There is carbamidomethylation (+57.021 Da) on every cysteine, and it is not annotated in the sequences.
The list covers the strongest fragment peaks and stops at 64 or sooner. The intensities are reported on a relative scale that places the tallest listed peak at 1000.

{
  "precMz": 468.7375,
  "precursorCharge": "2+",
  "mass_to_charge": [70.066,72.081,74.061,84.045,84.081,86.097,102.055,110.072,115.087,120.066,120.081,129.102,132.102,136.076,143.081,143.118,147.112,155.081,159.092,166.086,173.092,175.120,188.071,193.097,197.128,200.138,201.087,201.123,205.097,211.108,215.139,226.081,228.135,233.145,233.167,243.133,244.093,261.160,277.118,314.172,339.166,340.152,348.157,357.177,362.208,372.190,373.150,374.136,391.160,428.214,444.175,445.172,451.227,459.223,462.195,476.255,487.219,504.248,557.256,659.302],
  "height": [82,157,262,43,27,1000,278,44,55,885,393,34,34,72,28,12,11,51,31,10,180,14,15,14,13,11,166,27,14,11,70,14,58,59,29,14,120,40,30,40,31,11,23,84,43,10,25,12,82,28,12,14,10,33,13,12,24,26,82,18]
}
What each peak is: 120.066: y1; 201.087: b2; 314.172: b3; 428.214: b4; 557.256: b5; 102.055: y1-18; 215.139: y2-18; 362.208: y3-18; 173.092: a2; 200.138: internal-LN-28; 226.081: internal-NE-18; 228.135: internal-LN; 233.167: internal-FL-28; 243.133: internal-EL; 244.093: internal-NE; 261.160: internal-FL; 277.118: internal-EF; 339.166: internal-ELN-18; 357.177: internal-ELN; 373.150: internal-NEF-18; 391.160: internal-NEF; 504.248: internal-LNEF; 74.061: imm(T); 84.045: imm(E-18); 86.097: imm(L/I); 120.081: imm(F)
Putative peptide: AELNEFLT
Confidence in the match: 98%
Other candidates: -
Chemical formula: C42H65N9O15
Calculated monoisotopic mass: 935.4600 Da
Error: +0.5 ppm
Bonds covered: 5 of 7
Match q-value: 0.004
Protein: 40S ribosomal protein S3 (NEMVEDRAFT_v1g158071, A7RFX1)
Location: 19-26
Taxon: Nematostella vectensis
Peptide ends: one end was not made by the enzyme
Order not fixed by the main ion series: A1-E2, F6-L7

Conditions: The sample material stems from Nematostella vectensis. Enzymatic digestion was performed using trypsin. The instrument was Q Exactive. Multiply charged fragments may be listed at their singly charged m/z, since the data were charge-deconvoluted.